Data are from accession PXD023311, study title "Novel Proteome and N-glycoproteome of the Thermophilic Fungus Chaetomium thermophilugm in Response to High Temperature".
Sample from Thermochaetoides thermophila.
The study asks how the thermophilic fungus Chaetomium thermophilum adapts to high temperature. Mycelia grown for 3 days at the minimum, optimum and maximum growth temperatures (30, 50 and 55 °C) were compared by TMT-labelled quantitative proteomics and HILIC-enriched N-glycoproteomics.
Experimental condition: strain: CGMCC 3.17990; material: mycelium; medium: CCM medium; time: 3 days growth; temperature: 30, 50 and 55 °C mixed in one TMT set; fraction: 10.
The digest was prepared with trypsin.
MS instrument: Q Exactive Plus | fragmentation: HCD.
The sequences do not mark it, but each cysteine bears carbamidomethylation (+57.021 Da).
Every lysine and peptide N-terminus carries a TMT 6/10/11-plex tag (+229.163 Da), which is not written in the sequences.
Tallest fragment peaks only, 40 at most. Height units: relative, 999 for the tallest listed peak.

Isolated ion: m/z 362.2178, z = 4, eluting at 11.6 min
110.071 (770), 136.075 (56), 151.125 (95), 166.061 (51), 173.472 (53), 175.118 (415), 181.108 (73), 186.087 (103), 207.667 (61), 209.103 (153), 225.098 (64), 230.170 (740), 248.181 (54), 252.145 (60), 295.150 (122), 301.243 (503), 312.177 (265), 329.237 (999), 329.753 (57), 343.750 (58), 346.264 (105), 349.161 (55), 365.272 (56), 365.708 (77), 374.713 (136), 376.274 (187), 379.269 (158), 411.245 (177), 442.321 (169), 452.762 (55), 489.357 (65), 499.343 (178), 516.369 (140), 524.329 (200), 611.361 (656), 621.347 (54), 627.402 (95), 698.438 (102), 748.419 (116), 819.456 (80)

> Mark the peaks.
329.24  b1
110.07  immonium H
230.17  cleaved tag
611.36  y5
301.24  a1
175.12  y1
312.18  y2
524.33  y4
499.34  b3
411.25  y3
442.32  b2
209.10  int(AH)
374.71  y6^2
295.15  y2-NH3
748.42  y6
186.09  int(GQ)
698.44  b5
627.40  b4
819.46  y7
365.71  y6-H2O^2
181.11  int(AH-CO)
225.10  int(HS)
452.76  b7-H2O^2

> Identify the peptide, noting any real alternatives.
VIGQAHSLVHR (0.99)

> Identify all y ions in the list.
y1, y2, y3, y4, y5, y6 and y7.

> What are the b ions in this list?
b1, b2, b3, b4 and b5.